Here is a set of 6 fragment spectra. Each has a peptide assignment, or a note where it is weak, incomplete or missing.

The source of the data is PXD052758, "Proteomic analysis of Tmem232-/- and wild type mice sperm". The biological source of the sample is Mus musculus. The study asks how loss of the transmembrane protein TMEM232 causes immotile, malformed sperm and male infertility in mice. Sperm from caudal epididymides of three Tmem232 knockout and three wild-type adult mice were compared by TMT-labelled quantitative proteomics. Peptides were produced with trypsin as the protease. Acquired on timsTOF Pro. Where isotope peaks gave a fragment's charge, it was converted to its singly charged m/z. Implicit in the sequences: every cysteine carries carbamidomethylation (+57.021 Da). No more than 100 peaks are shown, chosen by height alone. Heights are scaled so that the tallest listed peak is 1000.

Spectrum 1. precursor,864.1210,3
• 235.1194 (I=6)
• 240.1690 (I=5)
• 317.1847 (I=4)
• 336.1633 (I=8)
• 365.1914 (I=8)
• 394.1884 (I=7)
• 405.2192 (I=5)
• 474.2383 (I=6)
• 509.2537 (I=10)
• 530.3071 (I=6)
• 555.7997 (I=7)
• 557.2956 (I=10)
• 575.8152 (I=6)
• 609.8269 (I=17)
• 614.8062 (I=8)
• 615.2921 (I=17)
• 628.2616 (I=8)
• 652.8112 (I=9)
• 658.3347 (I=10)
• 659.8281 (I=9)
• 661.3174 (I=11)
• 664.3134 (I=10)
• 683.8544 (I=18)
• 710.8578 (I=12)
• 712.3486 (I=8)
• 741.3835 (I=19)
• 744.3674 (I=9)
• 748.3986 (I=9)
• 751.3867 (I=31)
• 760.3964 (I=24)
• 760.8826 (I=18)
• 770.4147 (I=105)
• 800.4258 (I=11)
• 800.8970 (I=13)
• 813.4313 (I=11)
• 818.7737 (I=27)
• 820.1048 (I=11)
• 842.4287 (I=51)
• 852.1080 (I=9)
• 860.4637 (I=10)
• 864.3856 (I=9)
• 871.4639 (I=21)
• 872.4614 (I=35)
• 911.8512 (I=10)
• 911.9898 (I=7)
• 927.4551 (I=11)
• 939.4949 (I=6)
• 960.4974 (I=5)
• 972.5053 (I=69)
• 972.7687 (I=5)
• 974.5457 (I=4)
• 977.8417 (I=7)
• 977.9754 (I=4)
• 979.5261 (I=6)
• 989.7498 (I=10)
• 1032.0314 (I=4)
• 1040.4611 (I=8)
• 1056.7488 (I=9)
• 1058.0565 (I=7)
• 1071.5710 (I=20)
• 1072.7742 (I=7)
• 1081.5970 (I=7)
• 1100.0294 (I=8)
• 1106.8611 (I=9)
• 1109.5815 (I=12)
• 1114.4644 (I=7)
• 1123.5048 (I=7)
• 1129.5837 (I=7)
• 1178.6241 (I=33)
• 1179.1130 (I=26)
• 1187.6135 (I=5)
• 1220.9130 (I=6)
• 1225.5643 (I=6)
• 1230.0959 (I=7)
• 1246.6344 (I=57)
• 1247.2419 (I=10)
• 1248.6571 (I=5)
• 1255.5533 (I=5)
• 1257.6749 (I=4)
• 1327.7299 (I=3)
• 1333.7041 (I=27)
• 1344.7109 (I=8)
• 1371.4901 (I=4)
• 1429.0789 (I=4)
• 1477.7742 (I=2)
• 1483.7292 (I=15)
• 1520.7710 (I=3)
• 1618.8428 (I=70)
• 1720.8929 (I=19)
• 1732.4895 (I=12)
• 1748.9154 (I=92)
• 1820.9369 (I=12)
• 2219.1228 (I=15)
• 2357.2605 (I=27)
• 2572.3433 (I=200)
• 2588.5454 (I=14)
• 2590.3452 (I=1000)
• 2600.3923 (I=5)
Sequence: HPVGSHQVPGLHSSVVTTPGSPSLGR
Confidence: highly likely, 90%
Alternative assignments: none
Mods: none
Protein: Tensin-1 (Tns1, E9Q0S6)
Organism: Mus musculus
Stretches of unproven order: H1-P2, V3-H6, Q7-V8, G10-L11, P19-R26
What each peak is:
2590.3452	prec
770.4147	y8
1748.9154	y18
1618.8428	b16
972.5053	y10
1246.6344	b12
842.4287	b8
1178.6241	y24^2
751.3867	b15-H2O^2
760.3964	b15^2
871.4639	y9
1071.5710	y11
741.3835	y15^2
615.2921	b6
1109.5815	b11
710.8578	b14^2
1820.9369	b18
658.3347	b13-H2O^2
860.4637	b17^2
1344.7109	y14
365.1914	HQV internal
235.1194	b2
939.4949	b9
979.5261	y20-H2O^2
1257.6749	y13

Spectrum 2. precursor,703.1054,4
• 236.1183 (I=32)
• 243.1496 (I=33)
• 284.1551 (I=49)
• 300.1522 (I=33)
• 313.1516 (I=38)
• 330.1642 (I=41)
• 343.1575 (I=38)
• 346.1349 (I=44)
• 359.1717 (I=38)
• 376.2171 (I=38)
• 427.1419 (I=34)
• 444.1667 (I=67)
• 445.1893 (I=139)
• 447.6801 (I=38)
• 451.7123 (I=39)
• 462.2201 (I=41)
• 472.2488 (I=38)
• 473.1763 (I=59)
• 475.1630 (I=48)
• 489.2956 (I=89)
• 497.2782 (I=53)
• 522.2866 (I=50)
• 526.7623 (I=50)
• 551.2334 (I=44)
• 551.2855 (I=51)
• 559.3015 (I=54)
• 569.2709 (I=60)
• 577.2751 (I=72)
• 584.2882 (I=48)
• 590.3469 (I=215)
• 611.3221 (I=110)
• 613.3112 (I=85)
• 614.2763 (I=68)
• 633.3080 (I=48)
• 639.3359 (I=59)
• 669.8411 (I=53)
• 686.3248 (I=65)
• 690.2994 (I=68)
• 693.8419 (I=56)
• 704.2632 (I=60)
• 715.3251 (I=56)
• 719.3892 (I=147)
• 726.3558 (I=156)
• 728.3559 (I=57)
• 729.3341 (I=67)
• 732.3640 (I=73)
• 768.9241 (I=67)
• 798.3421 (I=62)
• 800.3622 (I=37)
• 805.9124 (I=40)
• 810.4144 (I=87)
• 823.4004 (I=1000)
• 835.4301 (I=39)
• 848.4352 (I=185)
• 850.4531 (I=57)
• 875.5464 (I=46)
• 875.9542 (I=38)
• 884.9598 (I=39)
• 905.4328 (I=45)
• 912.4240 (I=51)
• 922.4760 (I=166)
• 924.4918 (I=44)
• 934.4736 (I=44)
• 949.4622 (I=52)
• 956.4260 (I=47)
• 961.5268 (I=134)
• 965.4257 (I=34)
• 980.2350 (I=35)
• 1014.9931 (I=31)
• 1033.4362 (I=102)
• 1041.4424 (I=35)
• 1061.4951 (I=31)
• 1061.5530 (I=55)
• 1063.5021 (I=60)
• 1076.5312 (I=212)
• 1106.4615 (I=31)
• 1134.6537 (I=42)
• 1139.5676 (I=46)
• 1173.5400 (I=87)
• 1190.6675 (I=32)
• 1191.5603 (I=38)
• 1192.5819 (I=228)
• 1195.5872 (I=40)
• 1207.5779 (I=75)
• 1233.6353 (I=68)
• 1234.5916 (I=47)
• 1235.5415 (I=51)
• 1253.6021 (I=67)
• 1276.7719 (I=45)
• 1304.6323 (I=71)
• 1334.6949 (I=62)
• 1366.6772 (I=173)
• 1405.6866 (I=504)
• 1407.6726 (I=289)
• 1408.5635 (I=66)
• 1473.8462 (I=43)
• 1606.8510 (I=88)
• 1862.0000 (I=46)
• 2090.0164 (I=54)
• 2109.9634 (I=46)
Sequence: AQDELSNRPQNLPLPDVVPDGELHR
Confidence: highly likely, 90%
Alternative assignments: none
Mods: none
Protein: Ubiquitin-conjugating enzyme E2 J2 (Ube2j2, Q6P073)
Organism: Mus musculus
Stretches of unproven order: A1-E4, L5-Q10, P15-V17, G21-R25
What each peak is:
823.4004	y7
1366.6772	b12
922.4760	y8
726.3558	y6
611.3221	y5
732.3640	b13^2
1233.6353	y11
444.1667	b4
1253.6021	b11
1139.5676	b10
905.4328	y8-NH3
330.1642	ELS internal
427.1419	b4-NH3

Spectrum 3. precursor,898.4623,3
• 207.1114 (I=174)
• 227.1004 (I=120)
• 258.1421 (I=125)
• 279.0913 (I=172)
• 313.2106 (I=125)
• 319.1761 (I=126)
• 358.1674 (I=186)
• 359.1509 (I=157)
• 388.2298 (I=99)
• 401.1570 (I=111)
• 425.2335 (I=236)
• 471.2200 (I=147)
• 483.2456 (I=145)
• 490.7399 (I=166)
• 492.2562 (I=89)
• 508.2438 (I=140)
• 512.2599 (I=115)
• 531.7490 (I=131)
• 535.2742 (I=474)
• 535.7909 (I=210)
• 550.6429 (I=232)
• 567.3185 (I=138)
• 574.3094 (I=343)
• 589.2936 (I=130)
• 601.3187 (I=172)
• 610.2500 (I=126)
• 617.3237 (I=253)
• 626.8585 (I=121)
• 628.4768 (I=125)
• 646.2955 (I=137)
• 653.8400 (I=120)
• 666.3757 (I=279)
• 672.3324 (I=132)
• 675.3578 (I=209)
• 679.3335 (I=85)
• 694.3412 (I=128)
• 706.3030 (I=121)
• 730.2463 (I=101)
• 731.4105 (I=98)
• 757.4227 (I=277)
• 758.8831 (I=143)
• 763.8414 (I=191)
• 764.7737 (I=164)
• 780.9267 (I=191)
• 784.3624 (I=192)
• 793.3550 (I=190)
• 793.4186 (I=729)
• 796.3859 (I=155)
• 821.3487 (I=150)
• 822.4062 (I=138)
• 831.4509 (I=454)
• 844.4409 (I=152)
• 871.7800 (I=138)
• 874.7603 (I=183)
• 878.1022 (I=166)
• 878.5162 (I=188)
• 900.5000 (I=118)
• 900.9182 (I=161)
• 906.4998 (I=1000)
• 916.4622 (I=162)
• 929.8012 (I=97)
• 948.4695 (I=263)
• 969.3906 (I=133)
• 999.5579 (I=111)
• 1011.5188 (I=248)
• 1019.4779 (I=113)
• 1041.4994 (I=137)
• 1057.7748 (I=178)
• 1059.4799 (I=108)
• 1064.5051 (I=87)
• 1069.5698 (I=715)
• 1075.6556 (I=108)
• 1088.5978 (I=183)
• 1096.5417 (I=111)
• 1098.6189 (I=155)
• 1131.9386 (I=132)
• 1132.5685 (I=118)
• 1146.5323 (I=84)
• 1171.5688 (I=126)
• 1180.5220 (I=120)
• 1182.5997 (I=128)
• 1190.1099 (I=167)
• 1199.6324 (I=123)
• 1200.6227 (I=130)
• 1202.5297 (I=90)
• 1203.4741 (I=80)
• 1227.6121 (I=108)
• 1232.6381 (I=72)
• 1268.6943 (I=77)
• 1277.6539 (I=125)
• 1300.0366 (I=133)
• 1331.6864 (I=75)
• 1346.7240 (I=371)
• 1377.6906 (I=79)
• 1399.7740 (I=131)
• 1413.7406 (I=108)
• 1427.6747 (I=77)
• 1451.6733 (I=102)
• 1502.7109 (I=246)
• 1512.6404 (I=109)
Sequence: RAEPLPEIYYIEGTLQM[Oxidation]VWVNR
Confidence: highly likely, 90%
Alternative assignments: none
Mods: oxidation on M17
Protein: Zona pellucida-binding protein 1 (Zpbp, Q62522)
Organism: Mus musculus
Stretches of unproven order: R1-L5, P6-E7, I11-L15, Q16-V18, V20-R22
What each peak is:
906.4998	b8
793.4186	b7
1069.5698	b9
574.3094	y4
948.4695	y7
601.3187	y10-H2O^2
567.3185	b5
388.2298	y3
1232.6381	b10

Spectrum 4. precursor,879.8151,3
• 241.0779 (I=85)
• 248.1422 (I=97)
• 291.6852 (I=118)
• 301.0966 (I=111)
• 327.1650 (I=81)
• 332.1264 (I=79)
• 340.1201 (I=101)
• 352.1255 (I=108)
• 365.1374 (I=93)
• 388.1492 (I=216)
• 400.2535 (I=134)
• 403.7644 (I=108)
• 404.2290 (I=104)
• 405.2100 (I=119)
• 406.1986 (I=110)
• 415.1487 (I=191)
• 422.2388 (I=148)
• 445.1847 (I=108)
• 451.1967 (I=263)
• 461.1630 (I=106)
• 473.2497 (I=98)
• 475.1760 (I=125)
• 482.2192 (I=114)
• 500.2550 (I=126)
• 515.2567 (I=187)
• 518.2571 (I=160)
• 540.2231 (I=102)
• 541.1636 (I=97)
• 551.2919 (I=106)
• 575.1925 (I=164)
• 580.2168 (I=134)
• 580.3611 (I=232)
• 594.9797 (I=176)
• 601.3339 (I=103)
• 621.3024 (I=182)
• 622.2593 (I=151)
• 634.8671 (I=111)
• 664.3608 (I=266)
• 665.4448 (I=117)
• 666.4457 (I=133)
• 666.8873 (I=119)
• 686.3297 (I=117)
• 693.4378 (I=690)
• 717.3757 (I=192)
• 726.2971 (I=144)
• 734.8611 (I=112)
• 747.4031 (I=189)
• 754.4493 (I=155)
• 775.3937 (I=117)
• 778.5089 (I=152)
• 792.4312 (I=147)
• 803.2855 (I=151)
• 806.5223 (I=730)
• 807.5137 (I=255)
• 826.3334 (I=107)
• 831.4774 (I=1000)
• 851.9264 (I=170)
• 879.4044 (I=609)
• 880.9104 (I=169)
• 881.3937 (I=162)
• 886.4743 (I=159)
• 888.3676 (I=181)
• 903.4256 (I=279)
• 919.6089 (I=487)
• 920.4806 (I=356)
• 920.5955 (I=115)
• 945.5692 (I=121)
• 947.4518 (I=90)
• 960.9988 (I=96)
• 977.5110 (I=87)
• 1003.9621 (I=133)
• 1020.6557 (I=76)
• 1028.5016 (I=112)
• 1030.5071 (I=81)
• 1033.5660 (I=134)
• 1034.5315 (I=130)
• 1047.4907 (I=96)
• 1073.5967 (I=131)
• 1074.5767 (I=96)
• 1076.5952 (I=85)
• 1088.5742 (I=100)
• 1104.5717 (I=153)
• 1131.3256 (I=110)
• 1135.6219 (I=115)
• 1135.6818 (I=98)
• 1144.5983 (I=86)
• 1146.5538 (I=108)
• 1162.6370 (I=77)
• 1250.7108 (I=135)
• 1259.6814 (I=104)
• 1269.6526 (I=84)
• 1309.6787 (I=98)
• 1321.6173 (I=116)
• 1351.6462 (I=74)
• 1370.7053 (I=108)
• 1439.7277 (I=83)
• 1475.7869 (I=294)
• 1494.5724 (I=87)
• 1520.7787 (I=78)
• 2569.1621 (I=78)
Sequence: RPNVLLLLTDDQDAELGGMTPLKK
Confidence: almost certain, 99%
Alternative assignments: none
Mods: none
Protein: N-acetylglucosamine-6-sulfatase (Gns, Q8BFR4)
Organism: Mus musculus
Stretches of unproven order: R1-N3, V4-L5, E15-L16, M19-K24
What each peak is:
831.4774	y8
806.5223	b7
693.4378	b6
919.6089	b8
1475.7869	b13-H2O
580.3611	b5
747.4031	b13^2
1250.7108	b11
1073.5967	y10
665.4448	a6
1135.6219	y21^2
1370.7053	y13-NH3
403.7644	b7^2
1259.6814	y12
1135.6818	b10
960.9988	b18^2
1020.6557	b9

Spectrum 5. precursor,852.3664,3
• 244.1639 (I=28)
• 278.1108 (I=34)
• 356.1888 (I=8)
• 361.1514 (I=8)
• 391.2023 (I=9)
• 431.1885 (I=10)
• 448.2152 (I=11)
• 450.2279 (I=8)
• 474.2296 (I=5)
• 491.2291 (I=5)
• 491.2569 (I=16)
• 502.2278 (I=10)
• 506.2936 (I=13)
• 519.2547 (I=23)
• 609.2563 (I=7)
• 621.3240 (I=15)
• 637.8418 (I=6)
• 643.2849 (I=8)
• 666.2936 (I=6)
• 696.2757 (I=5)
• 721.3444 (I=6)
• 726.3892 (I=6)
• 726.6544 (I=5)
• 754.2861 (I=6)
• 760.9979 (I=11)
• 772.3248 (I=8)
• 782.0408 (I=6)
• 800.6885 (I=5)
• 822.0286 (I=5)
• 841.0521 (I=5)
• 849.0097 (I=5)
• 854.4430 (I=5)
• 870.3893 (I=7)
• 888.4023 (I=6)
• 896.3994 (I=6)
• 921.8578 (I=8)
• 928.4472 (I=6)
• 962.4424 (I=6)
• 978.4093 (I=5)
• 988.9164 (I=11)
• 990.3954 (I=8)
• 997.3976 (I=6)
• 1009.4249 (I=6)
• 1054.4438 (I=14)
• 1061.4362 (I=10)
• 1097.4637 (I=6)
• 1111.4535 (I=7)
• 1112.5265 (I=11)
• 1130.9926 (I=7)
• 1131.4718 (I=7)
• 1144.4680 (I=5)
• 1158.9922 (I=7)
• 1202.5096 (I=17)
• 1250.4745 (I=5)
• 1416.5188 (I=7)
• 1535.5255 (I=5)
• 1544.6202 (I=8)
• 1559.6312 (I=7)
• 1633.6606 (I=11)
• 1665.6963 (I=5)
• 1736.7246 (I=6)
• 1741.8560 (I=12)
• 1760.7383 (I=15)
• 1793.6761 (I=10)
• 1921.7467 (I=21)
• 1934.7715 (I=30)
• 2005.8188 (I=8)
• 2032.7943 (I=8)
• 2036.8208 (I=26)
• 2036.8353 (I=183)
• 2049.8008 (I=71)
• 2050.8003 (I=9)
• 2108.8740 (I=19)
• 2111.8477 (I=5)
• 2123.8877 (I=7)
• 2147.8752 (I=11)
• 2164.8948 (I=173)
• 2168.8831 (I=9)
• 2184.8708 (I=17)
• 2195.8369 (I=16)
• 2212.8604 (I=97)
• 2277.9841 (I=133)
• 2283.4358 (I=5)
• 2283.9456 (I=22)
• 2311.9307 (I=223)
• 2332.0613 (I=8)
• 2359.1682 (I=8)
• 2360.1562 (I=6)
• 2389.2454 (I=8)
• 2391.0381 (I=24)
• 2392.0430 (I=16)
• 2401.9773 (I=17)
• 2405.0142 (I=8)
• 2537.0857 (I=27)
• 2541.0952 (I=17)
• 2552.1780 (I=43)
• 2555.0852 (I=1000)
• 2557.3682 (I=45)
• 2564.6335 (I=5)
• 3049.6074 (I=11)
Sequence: YGGIERENSCMVYNDTTMVCR
Confidence: about even, 60%
Alternative assignments: none
What each peak is:
2555.0852	prec
2164.8948	y17
2277.9841	y18
278.1108	b3
2147.8752	y17-NH3
1061.4362	b18^2
502.2278	b5-H2O
391.2023	b4
1130.9926	y18-NH3^2
1158.9922	y19-H2O^2
1559.6312	b13
1009.4249	y16-H2O^2
666.2936	y5
978.4093	y8-H2O

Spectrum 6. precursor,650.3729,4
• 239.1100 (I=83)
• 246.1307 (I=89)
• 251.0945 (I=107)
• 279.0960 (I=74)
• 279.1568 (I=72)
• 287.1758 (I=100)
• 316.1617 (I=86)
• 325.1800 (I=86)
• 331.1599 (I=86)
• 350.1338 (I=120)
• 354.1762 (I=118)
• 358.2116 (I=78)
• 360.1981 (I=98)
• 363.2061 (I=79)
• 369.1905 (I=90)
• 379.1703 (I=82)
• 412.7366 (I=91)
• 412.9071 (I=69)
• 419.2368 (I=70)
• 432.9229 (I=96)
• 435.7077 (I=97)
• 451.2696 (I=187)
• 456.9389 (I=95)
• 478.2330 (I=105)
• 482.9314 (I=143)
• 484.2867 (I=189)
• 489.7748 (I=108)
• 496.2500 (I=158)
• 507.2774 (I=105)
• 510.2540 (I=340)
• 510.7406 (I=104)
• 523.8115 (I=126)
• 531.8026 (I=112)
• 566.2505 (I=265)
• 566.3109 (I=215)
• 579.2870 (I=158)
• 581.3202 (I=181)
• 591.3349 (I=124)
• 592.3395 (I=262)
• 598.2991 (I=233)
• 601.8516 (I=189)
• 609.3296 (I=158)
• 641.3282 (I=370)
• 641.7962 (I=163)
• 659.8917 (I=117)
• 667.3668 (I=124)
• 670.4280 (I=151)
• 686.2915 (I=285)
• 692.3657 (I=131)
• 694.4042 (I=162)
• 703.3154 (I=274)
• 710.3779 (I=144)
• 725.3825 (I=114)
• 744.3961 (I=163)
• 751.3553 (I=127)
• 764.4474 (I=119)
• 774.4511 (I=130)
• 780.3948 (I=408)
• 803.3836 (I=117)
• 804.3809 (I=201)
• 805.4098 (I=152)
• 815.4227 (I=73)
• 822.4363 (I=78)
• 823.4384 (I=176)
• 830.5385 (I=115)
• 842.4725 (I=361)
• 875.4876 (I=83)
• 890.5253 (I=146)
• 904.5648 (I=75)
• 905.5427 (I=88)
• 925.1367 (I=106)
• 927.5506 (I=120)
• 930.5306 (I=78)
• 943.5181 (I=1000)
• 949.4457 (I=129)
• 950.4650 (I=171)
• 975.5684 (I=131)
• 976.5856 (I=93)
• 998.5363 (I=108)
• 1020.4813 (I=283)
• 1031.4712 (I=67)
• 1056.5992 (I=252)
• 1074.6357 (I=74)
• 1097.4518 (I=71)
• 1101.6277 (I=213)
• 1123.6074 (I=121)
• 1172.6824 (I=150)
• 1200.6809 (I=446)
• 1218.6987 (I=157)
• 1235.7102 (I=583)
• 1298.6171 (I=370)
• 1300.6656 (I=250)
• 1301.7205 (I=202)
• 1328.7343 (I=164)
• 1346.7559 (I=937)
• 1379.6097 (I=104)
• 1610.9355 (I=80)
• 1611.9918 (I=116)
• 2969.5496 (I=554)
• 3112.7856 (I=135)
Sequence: FPAIHKPIAVGSQPVLTVGTTHISK
Confidence: highly likely, 90%
Alternative assignments: none
Mods: none
Protein: Endoplasmic reticulum lectin 1 (Erlec1, Q8VEH8)
Organism: Mus musculus
Stretches of unproven order: F1-A3, I4-H5, P7-A9, G11-S12, P14-V15, V18-T21, H22-K25
What each peak is:
943.5181	y9
1346.7559	b13
1235.7102	y12-NH3
1200.6809	b12-H2O
842.4725	y8
1056.5992	y10
566.3109	b5
484.2867	y4
1328.7343	b13-H2O
694.4042	b6
1218.6987	b12
975.5684	b9
725.3825	y7-H2O
412.7366	y8-H2O^2
316.1617	b3
363.2061	y7-H2O^2
1074.6357	b10
419.2368	PAIH internal